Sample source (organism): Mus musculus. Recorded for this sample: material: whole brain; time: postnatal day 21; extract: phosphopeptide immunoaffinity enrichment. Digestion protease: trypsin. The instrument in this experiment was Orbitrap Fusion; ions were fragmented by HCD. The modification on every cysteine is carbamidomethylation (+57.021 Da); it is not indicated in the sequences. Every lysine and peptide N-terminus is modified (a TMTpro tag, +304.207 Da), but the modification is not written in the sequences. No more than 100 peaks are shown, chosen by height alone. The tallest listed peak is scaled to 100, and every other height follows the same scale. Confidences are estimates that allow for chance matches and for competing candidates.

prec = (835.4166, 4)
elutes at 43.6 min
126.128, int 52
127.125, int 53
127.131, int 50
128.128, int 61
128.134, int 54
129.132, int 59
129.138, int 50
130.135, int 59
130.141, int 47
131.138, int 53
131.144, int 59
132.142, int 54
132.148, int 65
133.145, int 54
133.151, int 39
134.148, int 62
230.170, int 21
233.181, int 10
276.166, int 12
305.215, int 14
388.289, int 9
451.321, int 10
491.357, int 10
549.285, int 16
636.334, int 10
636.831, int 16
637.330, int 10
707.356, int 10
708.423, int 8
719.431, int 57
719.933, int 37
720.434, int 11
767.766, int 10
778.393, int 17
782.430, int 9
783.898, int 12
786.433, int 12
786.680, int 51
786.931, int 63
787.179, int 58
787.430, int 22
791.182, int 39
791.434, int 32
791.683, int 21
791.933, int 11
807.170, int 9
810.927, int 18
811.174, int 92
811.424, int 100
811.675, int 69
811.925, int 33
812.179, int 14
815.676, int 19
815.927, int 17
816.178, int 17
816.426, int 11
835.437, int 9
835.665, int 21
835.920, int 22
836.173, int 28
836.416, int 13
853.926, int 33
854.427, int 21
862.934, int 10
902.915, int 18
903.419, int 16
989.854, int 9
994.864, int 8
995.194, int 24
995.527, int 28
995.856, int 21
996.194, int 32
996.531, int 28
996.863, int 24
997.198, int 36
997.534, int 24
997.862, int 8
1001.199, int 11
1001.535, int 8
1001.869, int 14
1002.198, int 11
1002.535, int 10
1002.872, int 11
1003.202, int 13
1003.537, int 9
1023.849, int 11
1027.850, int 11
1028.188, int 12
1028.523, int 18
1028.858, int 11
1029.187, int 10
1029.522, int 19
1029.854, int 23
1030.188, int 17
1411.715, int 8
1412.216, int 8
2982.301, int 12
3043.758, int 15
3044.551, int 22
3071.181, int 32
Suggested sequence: ENSAAPSPGRPQS(ph)AS(ph)PAKEEQK [45%]; else ENS(ph)AAPSPGRPQSAS(ph)PAKEEQK [20%]; else ENSAAPS(ph)PGRPQSAS(ph)PAKEEQK [20%]
Too few site-determining ions to place the modification firmly.
From protein: Paralemmin-1 (Palm, Q9Z0P4)
Ion assignments for the first candidate:
m/z 132.148: reporter ion
m/z 134.148: reporter ion
m/z 128.128: reporter ion
m/z 131.144: reporter ion
m/z 130.135: reporter ion
m/z 129.132: reporter ion
m/z 719.431: y7^2+
m/z 132.142: reporter ion
m/z 128.134: reporter ion
m/z 133.145: reporter ion
m/z 127.125: reporter ion
m/z 131.138: reporter ion
m/z 126.128: reporter ion
m/z 129.138: reporter ion
m/z 127.131: reporter ion
m/z 130.141: reporter ion
m/z 133.151: reporter ion
m/z 719.933: y7^2+ isotope
m/z 810.927: parent-98^4+
m/z 305.215: tag ion
m/z 720.434: y7^2+ 2nd isotope
m/z 451.321: y1
m/z 636.334: b10^2+
m/z 708.423: y3